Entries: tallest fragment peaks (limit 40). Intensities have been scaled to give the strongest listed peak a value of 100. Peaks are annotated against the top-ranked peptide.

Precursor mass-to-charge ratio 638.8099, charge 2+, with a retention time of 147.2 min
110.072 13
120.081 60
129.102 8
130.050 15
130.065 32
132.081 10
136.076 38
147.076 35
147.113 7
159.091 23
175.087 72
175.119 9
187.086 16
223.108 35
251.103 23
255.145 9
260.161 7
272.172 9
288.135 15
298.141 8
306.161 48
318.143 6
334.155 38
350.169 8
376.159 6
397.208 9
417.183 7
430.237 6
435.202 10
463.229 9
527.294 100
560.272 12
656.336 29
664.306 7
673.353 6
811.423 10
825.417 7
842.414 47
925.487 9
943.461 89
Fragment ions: 120.081: immonium F; 159.091: immonium W; 175.119: y1+; 255.145: y2-NH3+; 272.172: y2+; 288.135: int. WT; 306.161: a2+; 334.155: b2+; 430.237: y4+; 435.202: b3+; 463.229: y8-H2O++; 527.294: y5+; 656.336: y6+; 842.414: y7+; 943.461: y8+
Likeliest peptide: FWTWEPSAPR
Match confidence: 0.99
Other candidates: none
Monoisotopic mass: 1275.6037 Da | Precursor error: +1.2 ppm | Matched intensity: 55% | Protein match: Protein THEMIS2 (THEMIS2, Q5TEJ8) | Protein's organism: Homo sapiens | Precursor neutral mass: 1275.605 Da | Residues the ladder does not order: F1-W2, S7-A8

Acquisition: Sample species: Homo sapiens. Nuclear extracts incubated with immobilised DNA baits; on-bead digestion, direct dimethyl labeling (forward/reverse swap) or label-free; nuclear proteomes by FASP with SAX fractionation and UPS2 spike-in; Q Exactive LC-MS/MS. Recorded for this sample: material: peripheral blood mononuclear cell nuclear extract; treatment: none (nuclear proteome); extract: nuclear extract, FASP digest; method: label-free, SAX fractionation; fraction: SAX pH 5. The peptide ions were fragmented by HCD.